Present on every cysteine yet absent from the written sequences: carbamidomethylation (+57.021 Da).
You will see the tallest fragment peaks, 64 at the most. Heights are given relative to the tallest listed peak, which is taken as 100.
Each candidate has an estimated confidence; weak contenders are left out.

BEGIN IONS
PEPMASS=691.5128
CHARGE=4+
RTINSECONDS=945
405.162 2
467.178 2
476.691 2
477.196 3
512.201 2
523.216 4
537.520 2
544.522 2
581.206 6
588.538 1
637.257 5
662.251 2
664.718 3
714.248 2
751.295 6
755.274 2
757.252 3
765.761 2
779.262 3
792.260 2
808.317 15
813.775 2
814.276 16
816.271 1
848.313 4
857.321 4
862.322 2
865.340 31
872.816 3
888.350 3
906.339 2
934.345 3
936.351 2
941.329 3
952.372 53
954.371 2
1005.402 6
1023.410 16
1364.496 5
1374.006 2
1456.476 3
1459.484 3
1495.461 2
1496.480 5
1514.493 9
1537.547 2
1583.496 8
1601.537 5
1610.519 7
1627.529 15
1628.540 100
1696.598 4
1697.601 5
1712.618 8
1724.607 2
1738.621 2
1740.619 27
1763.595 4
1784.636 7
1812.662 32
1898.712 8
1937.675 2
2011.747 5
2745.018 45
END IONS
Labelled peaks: 523.216 (y4+), 637.257 (y5+), 751.295 (y6+), 808.317 (y7+), 865.340 (y8+), 952.372 (y9+), 476.691 (y9++), 1023.410 (y10+), 662.251 (b6+), 1456.476 (b13+), 1627.529 (b15+), 1740.619 (b16+), 848.313 (y8-NH3+), 1005.402 (y10-H2O+), 1496.480 (b14-NH3+), 1610.519 (b15-NH3+), 1937.675 (b19-H2O+), 1712.618 (a16+)
Proposed sequence: ASQNTCPEICGGQGNIASGGNNCDTK with an iron(III) ion in place of three protons (+52.911 Da); the site is not settled 0.40
Observed mass: 2762.022 Da

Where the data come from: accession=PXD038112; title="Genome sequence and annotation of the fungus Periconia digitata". The sample under study is from Periconia digitata. Protease: trypsin. Instrument = timsTOF Pro.